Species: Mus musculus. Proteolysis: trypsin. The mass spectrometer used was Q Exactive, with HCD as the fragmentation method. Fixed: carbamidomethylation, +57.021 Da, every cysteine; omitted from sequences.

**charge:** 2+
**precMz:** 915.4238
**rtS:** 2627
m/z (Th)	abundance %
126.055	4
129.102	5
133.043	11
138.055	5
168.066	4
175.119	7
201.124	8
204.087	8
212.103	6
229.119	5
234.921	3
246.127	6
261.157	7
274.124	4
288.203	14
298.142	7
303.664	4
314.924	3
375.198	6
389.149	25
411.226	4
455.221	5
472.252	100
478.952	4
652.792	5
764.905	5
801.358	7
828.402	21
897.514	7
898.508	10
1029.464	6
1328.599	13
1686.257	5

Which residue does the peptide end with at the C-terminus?
Lysine, i.e. K.

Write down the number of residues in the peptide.
16 residues.

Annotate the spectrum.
{"261.16": "y2 +NK", "375.20": "y3 +N", "472.25": "y4 +P", "828.40": "y7 +PCV", "1029.46": "y9 +SN", "1328.60": "y12 +GNQ", "229.12": "b2 +DI", "389.15": "b3 +C", "801.36": "b7", "129.10": "y1-18", "455.22": "y4-17", "201.12": "a2", "212.10": "int(NP)", "246.13": "int(IC-28)", "274.12": "int(IC)", "133.04": "C(cam) immonium"}

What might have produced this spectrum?
DICIGNQSNPCVPNNK
Probability: 0.99

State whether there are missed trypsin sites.
Missed cleavages: none.

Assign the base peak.
The ion y4 gives the peak at m/z 472.252; it corresponds to the last 4 residues (PNNK), charge 1+.